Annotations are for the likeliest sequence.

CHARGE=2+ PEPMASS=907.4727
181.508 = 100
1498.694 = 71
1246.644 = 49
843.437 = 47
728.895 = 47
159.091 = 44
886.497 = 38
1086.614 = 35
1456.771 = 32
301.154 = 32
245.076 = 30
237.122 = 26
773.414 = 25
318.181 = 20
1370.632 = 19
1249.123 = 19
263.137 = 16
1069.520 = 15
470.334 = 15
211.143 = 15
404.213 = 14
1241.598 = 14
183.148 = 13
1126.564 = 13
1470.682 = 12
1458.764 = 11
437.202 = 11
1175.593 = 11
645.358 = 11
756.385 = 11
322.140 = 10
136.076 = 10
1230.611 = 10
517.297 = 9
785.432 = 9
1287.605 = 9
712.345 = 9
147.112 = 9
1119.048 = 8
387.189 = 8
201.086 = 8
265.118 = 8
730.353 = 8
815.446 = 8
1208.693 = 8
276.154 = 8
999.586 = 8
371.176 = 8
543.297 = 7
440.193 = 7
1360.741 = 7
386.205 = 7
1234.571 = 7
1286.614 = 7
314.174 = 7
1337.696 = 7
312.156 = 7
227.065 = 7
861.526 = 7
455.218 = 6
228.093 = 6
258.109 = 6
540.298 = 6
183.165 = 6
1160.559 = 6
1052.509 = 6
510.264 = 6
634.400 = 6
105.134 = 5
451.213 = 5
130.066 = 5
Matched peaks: 1246.644 -> y10 | 728.895 -> y12^2 | 886.497 -> y7 | 1086.614 -> y9 | 1456.771 -> y12 | 245.076 -> b2 | 773.414 -> y6 | 404.213 -> y3 | 437.202 -> b4-H2O | 645.358 -> y5 | 756.385 -> y6-NH3 | 517.297 -> y4 | 785.432 -> y13^2 | 147.112 -> y1 | 387.189 -> y3-NH3 | 276.154 -> y2 | 999.586 -> y8 | 371.176 -> internal PLC[Carbamidomethyl] | 386.205 -> y3-H2O | 227.065 -> b2-H2O | 455.218 -> b4
Matches:
- EDLPLC[Carbamidomethyl]SILQQIQEK (prob. 99%)
Mods: carbamidomethylation on C6; Explained intensity: 34%; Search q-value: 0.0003; From protein: Myb-binding protein 1A (MYBBP1A, Q9BQG0); Location: 104-118; Species: Homo sapiens; Order not shown by the fragments: E1-D2

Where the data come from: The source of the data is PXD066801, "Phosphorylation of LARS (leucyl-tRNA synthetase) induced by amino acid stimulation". Organism of origin: Homo sapiens. Recorded for this sample: strain: HEK293T; material: cells; genotype: overexpression of FLAG-tagged LARS; extract: anti-FLAG affinity purification, in-gel digest of LARS band. Digestion: trypsin. Instrument: Orbitrap Eclipse.